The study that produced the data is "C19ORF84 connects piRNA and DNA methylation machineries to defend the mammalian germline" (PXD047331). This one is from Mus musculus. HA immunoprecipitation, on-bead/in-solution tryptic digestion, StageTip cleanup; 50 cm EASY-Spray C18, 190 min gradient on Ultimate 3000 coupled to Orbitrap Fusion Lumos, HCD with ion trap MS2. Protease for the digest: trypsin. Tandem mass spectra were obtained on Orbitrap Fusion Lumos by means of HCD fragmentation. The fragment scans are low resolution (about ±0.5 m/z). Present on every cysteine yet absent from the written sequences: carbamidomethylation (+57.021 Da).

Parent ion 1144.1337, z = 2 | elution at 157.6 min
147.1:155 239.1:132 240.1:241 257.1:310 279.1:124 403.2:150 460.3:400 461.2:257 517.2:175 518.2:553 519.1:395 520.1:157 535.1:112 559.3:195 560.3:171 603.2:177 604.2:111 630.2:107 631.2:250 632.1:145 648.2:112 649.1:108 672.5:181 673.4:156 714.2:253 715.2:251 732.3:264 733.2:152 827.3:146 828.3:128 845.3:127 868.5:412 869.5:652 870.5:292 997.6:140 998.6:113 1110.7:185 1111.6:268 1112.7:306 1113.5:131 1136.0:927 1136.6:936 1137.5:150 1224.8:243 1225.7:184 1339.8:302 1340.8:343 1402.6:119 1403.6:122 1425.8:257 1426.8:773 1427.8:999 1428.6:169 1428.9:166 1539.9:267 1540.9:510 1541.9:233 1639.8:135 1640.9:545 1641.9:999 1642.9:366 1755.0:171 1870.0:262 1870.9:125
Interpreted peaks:
y1 +K: 147.1
y4 +SLL: 460.3
y5 +V: 559.3
y6 +L: 672.5
y8 +PV: 868.5
y10 +NQ: 1110.7
y13 +SDL: 1425.8
y15 +TL: 1639.8
b2 +QQ: 257.1
b4 +YD: 535.1
b5 +I: 648.2
b2-H2O: 239.1
b2-NH3: 240.1
b3-NH3: 403.2
b4-H2O: 517.2
b4-NH3: 518.2
b5-H2O: 630.2
b5-NH3: 631.2
b6-NH3: 732.3
b7-NH3: 845.3
b12-NH3: 1402.6
precursor-NH3++: 1136.0
b6-NH3 iso1: 733.2
b12-NH3 iso1: 1403.6
Match: QQYDITLSDLNQPVLVSLLK (firm)
Chemical formula: C103H171N25O33
Theoretical neutral mass: 2286.2471 Da
Bond coverage: 10 of 19
From protein: Piwi-like protein 4 (Piwil4, Q8CGT6)
Position in protein: 337-356
Taxon: Mus musculus
Neutral mass: 2286.253 Da
Order not shown by the fragments: Y3-D4, T6-L7, S8-L10, N11-Q12, P13-V14, S17-L19